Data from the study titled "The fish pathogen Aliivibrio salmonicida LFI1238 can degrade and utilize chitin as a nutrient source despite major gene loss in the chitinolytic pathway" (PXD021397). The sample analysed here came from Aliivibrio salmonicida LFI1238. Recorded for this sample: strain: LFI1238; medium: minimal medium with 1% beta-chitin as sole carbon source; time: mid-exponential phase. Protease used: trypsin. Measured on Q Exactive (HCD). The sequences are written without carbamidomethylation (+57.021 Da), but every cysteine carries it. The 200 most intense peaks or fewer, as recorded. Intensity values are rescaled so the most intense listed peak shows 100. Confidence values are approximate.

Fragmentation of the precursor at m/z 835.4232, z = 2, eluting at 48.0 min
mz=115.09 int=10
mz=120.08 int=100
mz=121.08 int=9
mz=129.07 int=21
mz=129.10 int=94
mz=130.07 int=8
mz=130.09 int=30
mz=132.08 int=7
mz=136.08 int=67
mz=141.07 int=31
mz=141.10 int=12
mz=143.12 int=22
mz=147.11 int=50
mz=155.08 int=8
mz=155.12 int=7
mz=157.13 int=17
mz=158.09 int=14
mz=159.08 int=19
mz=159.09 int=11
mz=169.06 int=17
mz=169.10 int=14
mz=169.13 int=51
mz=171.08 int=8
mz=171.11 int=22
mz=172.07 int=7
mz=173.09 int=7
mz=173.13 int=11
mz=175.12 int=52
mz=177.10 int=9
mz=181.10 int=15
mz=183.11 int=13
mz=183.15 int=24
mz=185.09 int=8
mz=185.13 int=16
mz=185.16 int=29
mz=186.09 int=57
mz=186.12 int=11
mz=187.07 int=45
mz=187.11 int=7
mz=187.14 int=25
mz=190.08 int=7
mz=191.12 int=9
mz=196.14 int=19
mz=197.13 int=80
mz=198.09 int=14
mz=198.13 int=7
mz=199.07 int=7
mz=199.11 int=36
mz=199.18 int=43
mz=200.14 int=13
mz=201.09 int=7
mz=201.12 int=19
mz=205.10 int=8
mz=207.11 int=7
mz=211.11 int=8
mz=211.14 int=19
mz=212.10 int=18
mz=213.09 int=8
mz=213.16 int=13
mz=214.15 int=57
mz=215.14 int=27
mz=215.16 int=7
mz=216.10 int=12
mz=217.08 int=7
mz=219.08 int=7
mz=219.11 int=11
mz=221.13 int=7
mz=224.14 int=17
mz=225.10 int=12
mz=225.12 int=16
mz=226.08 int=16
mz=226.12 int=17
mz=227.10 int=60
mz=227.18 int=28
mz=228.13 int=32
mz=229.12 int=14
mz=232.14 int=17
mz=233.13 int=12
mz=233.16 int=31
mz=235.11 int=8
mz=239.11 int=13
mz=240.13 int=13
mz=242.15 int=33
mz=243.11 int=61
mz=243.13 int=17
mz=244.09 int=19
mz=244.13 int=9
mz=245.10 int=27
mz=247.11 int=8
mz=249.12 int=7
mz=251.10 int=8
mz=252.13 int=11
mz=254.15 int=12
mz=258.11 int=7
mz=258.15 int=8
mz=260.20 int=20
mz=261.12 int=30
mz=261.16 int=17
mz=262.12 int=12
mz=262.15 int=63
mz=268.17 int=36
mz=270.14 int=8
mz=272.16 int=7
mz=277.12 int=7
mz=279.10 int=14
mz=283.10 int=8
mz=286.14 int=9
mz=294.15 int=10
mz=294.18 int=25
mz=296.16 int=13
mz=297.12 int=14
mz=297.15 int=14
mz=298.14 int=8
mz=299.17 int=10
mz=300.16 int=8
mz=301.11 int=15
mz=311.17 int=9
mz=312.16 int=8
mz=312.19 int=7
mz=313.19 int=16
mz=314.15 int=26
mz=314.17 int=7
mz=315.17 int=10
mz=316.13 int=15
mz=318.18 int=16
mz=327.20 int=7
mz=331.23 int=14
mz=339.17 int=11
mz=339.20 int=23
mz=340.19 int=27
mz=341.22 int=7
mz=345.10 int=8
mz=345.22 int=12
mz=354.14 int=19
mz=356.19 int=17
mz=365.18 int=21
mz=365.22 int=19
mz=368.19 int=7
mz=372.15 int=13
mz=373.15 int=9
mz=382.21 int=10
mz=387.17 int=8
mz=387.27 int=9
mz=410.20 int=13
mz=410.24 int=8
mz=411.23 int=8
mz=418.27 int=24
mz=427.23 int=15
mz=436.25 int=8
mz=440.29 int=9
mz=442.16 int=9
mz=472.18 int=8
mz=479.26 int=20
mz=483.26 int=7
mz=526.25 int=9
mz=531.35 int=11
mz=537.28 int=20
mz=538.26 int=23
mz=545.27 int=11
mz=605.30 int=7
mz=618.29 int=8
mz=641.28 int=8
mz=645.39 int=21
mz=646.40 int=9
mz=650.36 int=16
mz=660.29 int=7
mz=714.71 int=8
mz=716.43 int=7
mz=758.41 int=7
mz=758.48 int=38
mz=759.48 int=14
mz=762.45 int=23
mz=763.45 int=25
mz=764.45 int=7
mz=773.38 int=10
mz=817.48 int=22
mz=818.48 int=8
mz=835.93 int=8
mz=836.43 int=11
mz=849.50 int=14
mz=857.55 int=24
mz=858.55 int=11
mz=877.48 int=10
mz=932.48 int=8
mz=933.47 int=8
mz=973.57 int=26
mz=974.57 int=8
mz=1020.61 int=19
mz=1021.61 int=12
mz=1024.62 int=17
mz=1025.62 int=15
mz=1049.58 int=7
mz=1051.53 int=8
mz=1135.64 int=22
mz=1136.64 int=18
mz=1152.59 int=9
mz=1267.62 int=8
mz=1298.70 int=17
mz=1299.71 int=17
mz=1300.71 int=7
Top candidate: ADGQYDYVLNLSALK (confidence 99%)
Mods: none; Chemical formula: C75H116N18O25; Explained intensity: 20%; Taxon: Aliivibrio salmonicida; Precursor neutral mass: 1668.832 Da; Order taken from the database: A1-D2
Fragment matches: y(1)-H2O+ 129.10, y(1)-NH3+ 130.09, imm Y 136.08, y(1)+ 147.11, a(2)+ 159.08, b(2)-H2O+ 169.06, b(2)+ 187.07, a(3)+ 216.10, b(3)-H2O+ 226.08, b(3)+ 244.09, y(2)+ 260.20, y(3)+ 331.23, b(4)-H2O+ 354.14, b(4)+ 372.15, y(4)+ 418.27, y(5)+ 531.35, y(6)+ 645.39, y(6)+ iso1 646.40, y(7)+ 758.48, y(7)+ iso1 759.48, y(8)+ 857.55, y(8)+ iso1 858.55, y(9)+ 1020.61, y(9)+ iso1 1021.61, y(10)+ 1135.64, y(10)+ iso1 1136.64, y(11)+ 1298.70, y(11)+ iso1 1299.71, y(11)+ iso2 1300.71